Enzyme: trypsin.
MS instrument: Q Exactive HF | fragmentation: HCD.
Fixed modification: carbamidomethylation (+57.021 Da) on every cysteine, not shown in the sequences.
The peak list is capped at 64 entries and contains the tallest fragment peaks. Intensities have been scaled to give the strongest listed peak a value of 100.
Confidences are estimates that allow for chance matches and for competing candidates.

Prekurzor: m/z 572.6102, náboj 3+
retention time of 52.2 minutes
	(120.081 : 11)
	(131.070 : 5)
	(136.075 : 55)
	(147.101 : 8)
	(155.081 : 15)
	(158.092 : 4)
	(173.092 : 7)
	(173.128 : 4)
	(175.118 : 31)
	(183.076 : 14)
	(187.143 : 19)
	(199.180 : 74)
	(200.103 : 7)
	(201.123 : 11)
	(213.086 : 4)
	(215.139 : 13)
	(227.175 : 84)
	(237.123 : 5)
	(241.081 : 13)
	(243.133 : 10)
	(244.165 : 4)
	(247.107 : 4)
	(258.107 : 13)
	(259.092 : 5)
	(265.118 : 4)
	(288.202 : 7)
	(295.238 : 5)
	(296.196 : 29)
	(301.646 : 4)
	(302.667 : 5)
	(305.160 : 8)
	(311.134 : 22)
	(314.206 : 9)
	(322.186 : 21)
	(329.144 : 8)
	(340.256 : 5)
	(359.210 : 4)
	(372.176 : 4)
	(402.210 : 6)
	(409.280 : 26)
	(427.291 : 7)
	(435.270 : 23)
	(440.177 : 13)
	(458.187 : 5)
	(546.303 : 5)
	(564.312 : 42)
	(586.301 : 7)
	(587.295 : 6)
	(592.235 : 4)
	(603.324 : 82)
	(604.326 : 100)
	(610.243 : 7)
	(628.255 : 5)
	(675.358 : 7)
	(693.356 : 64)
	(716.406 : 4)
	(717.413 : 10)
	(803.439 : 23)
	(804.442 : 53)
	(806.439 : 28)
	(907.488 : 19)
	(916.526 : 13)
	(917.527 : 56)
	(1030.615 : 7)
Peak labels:
y1 +R: 175.12
y2 +F: 322.19
y3 +L: 435.27
y4 +E: 564.31
y5 +E: 693.36
y6 +L: 806.44
y7 +T: 907.49
y9 2+ +TY: 586.30
b3 +EAQ: 329.14
b4 +E: 458.19
y1-NH3: 158.09
y2-NH3: 305.16
y4-H2O: 546.30
b2-H2O: 183.08
b3-H2O: 311.13
b4-H2O: 440.18
b6-H2O: 628.26
a2: 173.09
internal LEE: 372.18
immonium F: 120.08
immonium Y: 136.08
Best hit: EAQESTYTLEELFR
P(correct): 0.99
Other contenders: none close
Mods: none
Chemical formula: C75H114N18O28
Calculated mass: 1714.8050 Da
Precursor error: +2.2 ppm
Share of listed intensity explained: 34%
Order taken from the database: E1-Q3, T6-Y7